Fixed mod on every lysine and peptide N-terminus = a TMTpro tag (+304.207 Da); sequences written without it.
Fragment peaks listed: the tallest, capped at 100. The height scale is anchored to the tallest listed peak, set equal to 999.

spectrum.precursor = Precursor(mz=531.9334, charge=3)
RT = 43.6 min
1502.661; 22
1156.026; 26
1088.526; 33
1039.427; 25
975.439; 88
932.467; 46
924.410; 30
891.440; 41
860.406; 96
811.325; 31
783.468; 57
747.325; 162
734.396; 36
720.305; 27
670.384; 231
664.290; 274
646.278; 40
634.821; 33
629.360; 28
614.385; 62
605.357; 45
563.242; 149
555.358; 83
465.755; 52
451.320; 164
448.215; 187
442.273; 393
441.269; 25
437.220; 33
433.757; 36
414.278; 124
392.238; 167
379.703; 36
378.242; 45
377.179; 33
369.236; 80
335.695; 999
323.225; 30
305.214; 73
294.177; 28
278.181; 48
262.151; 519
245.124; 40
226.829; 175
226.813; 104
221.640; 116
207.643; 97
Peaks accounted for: 335.695 = b3(2+), 262.151 = y2, 442.273 = b1, 664.290 = y6, 670.384 = b3, 448.215 = y4, 392.238 = b4(2+), 747.325 = y7-CH4SO, 563.242 = y5, 414.278 = a1, 221.640 = b1(2+), 860.406 = y8-CH4SO, 975.439 = y9-CH4SO, 555.358 = b2, 305.214 = whole tag, 783.468 = b4, 465.755 = b5(2+), 278.181 = b2(2+), 245.124 = y2-NH3, 646.278 = y6-H2O, 1088.526 = y10-CH4SO, 377.179 = y3, 811.325 = y7, 924.410 = y8, 1039.427 = y9
Suggested sequence: HLDLM[+15.9949]TDADSR
How sure: high, 99%
Formula: C59[13C]7H109N17[15N]2O24S | Precursor error: -0.3 ppm | Explained intensity: 77% | Cleavages seen: 9 of 10 | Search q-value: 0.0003 | Protein's organism: Bdellovibrio bacteriovorus | Observed mass: 1592.778 Da

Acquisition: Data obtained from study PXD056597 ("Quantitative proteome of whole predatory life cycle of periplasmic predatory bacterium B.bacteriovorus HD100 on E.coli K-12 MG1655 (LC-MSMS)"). Material from Bdellovibrio bacteriovorus HD100 was analysed. The sample was digested using trypsin. The instrument was Orbitrap Fusion Lumos.